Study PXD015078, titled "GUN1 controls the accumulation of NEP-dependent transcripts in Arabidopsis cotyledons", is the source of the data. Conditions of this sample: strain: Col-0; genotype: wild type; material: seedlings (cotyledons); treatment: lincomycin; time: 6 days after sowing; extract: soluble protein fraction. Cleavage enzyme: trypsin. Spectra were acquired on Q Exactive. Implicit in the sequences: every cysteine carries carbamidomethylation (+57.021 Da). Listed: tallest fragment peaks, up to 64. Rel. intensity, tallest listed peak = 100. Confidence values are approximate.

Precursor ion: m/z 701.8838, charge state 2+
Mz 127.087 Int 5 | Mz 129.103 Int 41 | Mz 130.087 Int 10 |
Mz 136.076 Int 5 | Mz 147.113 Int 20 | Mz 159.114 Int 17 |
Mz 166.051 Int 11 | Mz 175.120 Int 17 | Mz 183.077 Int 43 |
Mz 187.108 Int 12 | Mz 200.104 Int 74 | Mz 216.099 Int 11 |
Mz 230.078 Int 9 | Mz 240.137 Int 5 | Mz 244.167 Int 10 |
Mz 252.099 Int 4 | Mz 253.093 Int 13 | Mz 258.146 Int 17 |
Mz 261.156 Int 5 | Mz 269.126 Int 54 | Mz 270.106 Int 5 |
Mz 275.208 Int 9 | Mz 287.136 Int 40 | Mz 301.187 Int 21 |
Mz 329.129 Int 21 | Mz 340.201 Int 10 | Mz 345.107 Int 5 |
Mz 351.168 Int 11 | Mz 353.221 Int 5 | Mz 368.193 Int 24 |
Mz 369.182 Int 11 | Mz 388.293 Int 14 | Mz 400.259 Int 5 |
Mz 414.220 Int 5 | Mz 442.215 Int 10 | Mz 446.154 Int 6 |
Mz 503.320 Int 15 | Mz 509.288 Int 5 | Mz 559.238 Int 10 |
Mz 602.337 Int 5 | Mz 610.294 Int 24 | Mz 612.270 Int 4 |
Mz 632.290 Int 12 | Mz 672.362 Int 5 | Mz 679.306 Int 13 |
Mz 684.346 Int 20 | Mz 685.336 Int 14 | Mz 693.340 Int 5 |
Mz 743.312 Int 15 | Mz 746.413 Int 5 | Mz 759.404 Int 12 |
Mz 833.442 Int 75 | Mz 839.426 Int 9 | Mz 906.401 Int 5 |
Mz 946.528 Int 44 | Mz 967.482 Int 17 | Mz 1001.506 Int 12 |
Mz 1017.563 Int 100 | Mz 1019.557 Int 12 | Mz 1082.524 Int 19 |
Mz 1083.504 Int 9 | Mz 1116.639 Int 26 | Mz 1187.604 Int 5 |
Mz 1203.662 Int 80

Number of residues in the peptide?
The peptide has 13 residues.

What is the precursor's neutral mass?
1401.753 Da, found by subtracting 1.00728 from the m/z and multiplying the difference by 2.

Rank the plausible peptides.
AQSVALSQDDLKK
Match probability: 99%
Other possibilities: -

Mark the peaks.
129.103 (y1-H2O); 130.087 (y1-NH3); 147.113 (y1); 159.114 (int SV-CO); 183.077 (b2-NH3); 187.108 (int SV); 200.104 (b2); 216.099 (int QS); 240.137 (int SVA-H2O); 258.146 (int SVA); 269.126 (b3-H2O); 270.106 (b3-NH3); 275.208 (y2); 287.136 (b3); 368.193 (b4-H2O); 369.182 (b4-NH3); 388.293 (y3); 446.154 (int SQDD); 503.320 (y4); 509.288 (y9²⁺); 602.337 (y11²⁺); 746.413 (y6); 833.442 (y7); 946.528 (y8); 1017.563 (y9); 1116.639 (y10); 1203.662 (y11)

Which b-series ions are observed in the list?
b2 and b3.

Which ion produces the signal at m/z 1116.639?
That peak, m/z 1116.639, is y10: the last 10 residues (VALSQDDLKK), charge 1+.

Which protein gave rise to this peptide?
Probable ribose-5-phosphate isomerase 3, chloroplastic (RPI3, Q9S726), residues 38 to 50; number of other genes with the same peptide: 1.